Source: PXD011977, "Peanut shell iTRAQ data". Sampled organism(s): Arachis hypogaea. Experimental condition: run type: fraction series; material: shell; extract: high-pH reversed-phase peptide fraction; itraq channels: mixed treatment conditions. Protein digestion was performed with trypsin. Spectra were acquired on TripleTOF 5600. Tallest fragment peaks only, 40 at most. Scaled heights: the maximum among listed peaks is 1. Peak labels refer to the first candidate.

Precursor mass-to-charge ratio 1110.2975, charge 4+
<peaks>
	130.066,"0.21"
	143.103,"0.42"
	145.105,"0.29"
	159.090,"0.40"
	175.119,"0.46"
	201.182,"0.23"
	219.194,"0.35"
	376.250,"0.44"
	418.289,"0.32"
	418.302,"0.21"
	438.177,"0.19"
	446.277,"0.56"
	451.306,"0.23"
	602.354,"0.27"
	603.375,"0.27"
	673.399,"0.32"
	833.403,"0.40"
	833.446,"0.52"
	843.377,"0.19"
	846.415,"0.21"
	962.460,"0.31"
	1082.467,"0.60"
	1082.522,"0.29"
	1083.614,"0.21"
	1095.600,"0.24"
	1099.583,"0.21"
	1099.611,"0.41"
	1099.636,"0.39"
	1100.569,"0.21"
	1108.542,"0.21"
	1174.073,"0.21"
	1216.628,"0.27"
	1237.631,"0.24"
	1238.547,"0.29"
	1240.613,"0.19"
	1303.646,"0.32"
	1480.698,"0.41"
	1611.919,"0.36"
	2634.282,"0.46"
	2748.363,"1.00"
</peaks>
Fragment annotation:
m/z 159.090: immonium W
m/z 175.119: y1
m/z 418.302: b1
m/z 446.277: y4
m/z 602.354: y6
m/z 603.375: b3
m/z 673.399: y7
m/z 833.446: y8
m/z 1099.611: b7
m/z 1100.569: b17-H2O^2+
m/z 1108.542: y10
m/z 1611.919: b11
m/z 2634.282: b20
m/z 2748.363: b21
Possible identities: {"(itraq8)-LNAQRPDNRIESEGGYIETWNPNNQEFQC(cam)AGVALSR": "90%"}
Molecular formula: C182[13C]7H293N58[15N]O63S; Theoretical neutral mass: 4437.1463 Da; Intensity explained: 42%; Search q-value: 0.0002; Stretches of unproven order: N2-A3, Q4-D7, N8-E11, S12-W20, P22-E26, F27-Q28, G31-V32, A33-S35